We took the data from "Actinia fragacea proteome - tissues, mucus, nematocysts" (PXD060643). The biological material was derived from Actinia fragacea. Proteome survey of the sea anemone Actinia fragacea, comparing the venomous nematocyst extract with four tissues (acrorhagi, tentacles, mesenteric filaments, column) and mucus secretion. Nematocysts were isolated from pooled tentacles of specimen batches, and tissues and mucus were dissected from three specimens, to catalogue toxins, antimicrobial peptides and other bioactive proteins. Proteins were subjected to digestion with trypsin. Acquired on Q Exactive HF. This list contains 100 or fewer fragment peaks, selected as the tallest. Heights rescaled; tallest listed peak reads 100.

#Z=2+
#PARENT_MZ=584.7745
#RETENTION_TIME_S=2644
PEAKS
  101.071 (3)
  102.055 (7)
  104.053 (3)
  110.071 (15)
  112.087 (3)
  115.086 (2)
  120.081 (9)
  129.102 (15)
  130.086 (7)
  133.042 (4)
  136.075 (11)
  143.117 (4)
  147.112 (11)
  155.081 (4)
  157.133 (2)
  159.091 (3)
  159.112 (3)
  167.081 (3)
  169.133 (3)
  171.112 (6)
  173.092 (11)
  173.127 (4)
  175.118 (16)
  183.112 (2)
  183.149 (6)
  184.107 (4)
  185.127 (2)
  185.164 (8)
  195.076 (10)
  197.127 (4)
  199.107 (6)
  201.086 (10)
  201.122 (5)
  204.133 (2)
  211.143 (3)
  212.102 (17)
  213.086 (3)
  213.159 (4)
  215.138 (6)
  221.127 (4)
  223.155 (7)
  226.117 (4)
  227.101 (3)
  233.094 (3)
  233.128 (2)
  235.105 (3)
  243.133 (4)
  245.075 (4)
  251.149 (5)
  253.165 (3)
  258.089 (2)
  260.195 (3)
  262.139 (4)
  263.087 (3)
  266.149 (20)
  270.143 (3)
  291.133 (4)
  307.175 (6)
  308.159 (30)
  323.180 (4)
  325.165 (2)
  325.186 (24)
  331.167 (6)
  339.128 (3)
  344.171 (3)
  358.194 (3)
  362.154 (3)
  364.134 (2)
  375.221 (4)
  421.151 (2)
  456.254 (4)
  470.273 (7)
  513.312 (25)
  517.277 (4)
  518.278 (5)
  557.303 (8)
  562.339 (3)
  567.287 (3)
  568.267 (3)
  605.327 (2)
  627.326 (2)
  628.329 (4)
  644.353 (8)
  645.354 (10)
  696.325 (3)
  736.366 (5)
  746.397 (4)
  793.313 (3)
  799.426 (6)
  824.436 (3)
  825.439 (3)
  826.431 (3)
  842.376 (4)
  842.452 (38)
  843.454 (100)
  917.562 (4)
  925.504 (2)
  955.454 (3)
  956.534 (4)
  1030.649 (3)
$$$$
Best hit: AETMMMVIDK (prob. 0.80)
Assigned peaks: imm(E) (102.055) | imm(M) (104.053) | y1-H2O (129.102) | y1-NH3 (130.086) | y1 (147.112) | a2 (173.092) | b2 (201.086) | y2 (262.139) | y3-NH3 (358.194) | y3 (375.221) | y5 (605.327) | y6 (736.366)